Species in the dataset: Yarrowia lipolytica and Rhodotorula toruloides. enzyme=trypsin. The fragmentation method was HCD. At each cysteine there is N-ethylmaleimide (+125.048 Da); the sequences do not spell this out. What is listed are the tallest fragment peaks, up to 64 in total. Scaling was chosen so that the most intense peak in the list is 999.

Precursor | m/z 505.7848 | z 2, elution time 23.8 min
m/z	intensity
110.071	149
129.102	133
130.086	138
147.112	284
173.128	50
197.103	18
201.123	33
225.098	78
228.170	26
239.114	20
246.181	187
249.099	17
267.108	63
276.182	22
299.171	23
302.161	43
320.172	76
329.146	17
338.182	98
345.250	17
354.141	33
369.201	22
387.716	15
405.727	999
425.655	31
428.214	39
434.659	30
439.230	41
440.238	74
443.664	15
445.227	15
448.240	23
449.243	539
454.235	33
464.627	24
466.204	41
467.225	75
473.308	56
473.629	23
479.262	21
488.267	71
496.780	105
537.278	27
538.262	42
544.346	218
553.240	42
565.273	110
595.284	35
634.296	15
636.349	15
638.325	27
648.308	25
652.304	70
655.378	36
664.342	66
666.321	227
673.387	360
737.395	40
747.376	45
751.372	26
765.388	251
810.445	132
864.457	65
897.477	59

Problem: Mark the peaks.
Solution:
| m/z | ion |
|---|---|
| 147.112 | y1 |
| 246.181 | y2 |
| 345.250 | y3 |
| 473.308 | y5 |
| 544.346 | y6 |
| 673.387 | y7 |
| 810.445 | y8 |
| 405.727 | y8(2+) |
| 897.477 | y9 |
| 449.243 | y9(2+) |
| 201.123 | b2 |
| 338.182 | b3 |
| 467.225 | b4 |
| 538.262 | b5 |
| 595.284 | b6 |
| 666.321 | b7 |
| 765.388 | b8 |
| 864.457 | b9 |
| 129.102 | y1-18 |
| 130.086 | y1-17 |
| 228.170 | y2-18 |
| 655.378 | y7-18 |
| 440.238 | y9-18(2+) |
| 320.172 | b3-18 |
| 648.308 | b7-18 |
| 747.376 | b8-18 |
| 173.128 | a2 |
| 439.230 | a4 |
| 638.325 | a7 |
| 737.395 | a8 |
| 496.780 | p-18(2+) |
| 197.103 | int SH-28 |
| 225.098 | int SH |
| 239.114 | int HE-28 |
| 249.099 | int HE-18 |
| 267.108 | int HE |
| 299.171 | int AGAV |
| 329.146 | int EAGA |
| 354.141 | int SHE |
| 110.071 | immonium H |

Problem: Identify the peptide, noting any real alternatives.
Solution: LSHEAGAVVK, near certain, 99%

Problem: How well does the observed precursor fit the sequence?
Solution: Using the theoretical m/z of 505.7851, one obtains an error of -0.6 ppm.